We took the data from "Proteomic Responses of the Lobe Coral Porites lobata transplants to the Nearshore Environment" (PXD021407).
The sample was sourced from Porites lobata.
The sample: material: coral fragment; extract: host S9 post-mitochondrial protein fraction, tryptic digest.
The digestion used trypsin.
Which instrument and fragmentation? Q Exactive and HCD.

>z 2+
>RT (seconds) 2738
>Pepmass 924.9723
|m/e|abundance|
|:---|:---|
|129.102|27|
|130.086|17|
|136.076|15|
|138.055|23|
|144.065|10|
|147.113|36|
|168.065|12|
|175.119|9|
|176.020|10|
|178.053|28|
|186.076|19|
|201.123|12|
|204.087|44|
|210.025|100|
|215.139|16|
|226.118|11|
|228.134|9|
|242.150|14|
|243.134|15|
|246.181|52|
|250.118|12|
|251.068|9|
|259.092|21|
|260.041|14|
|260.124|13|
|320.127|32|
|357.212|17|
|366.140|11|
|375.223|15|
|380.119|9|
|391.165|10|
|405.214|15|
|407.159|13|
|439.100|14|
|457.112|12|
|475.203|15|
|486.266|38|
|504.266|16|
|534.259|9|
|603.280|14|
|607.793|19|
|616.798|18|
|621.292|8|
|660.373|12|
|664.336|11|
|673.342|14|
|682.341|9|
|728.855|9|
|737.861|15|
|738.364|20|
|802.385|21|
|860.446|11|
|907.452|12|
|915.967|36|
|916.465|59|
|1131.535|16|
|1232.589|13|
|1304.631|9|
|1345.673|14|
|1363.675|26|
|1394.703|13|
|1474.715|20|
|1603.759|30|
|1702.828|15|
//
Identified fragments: 916.465: precursor-NH3^2; 246.181: y2; 486.266: b4; 147.113: y1; 915.967: precursor-H2O^2; 1603.759: b14; 129.102: y1-H2O; 1363.675: y12; 259.092: internal-EE; 802.385: b14^2; 1474.715: b13; 738.364: b13^2 isotope; 607.793: b11-H2O^2; 616.798: b11^2; 130.086: y1-NH3; 357.212: y3-H2O; 504.266: y4; 215.139: a2; 1131.535: b10; 1702.828: b15; 243.134: b2; 375.223: y3; 136.076: imm Y; 737.861: b13^2; 1345.673: b12; 673.342: b12^2; 1232.589: b11; 201.123: internal-LS; 664.336: b12-H2O^2; 860.446: y15^2; 682.341: y12^2; 728.855: b13-H2O^2
Putative peptide: ELSRPPSSYNTLEEVK
Probability correct: 0.99
Alternatives: none
Modified residues: none; Calculated monoisotopic mass: 1847.9265 Da; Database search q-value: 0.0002; Protein's organism: Porites lobata; Neutral mass: 1847.930 Da; Stretches of unproven order: S3-R4, P5-N10